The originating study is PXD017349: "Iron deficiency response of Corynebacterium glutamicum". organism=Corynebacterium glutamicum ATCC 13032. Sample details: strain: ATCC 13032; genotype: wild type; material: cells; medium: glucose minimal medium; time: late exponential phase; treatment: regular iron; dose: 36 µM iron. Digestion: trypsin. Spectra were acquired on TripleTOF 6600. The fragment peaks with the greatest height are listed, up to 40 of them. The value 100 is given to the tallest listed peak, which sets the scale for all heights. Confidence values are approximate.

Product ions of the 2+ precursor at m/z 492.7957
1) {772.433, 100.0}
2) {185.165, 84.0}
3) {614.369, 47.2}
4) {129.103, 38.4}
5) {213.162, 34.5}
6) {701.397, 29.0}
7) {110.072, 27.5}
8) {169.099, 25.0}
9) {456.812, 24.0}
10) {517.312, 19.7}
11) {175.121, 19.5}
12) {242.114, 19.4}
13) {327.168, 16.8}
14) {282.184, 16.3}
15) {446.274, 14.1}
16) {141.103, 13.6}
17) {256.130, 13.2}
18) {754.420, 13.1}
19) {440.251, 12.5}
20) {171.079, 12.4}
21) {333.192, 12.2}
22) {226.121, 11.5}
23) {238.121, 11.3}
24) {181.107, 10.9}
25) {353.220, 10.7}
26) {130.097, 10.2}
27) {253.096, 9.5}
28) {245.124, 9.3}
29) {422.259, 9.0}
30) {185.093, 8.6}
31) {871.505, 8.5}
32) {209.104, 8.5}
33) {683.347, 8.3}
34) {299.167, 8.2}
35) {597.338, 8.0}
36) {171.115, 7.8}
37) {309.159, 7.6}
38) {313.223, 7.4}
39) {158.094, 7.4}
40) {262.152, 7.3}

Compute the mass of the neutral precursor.
Neutral mass = 2 × (m/z − 1.00728) = 983.577 Da.

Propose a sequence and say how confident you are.
LVASPALASR
Match confidence: almost certain
Also possible: n/a

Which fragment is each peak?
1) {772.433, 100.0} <y8>
2) {185.165, 84.0} <a2>
3) {614.369, 47.2} <y6>
4) {129.103, 38.4} <none>
5) {213.162, 34.5} <b2>
6) {701.397, 29.0} <y7>
7) {110.072, 27.5} <none>
8) {169.099, 25.0} <internal-PA>
9) {456.812, 24.0} <none>
10) {517.312, 19.7} <y5>
11) {175.121, 19.5} <y1>
12) {242.114, 19.4} <none>
13) {327.168, 16.8} <internal-ASPA>
14) {282.184, 16.3} <internal-PAL>
15) {446.274, 14.1} <y4>
16) {141.103, 13.6} <internal-PA-28>
17) {256.130, 13.2} <internal-ASP>
18) {754.420, 13.1} <y8-18>
19) {440.251, 12.5} <internal-PALAS>
20) {171.079, 12.4} <none>
21) {333.192, 12.2} <y3>
22) {226.121, 11.5} <none>
23) {238.121, 11.3} <internal-ASP-18>
24) {181.107, 10.9} <none>
25) {353.220, 10.7} <b4-18>
26) {130.097, 10.2} <none>
27) {253.096, 9.5} <none>
28) {245.124, 9.3} <y2-17>
29) {422.259, 9.0} <none>
30) {185.093, 8.6} <internal-SP>
31) {871.505, 8.5} <y9>
32) {209.104, 8.5} <none>
33) {683.347, 8.3} <none>
34) {299.167, 8.2} <y6-17(2+)>
35) {597.338, 8.0} <y6-17>
36) {171.115, 7.8} <internal-VA>
37) {309.159, 7.6} <none>
38) {313.223, 7.4} <none>
39) {158.094, 7.4} <y1-17>
40) {262.152, 7.3} <y2>

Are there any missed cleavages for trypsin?
The peptide contains none.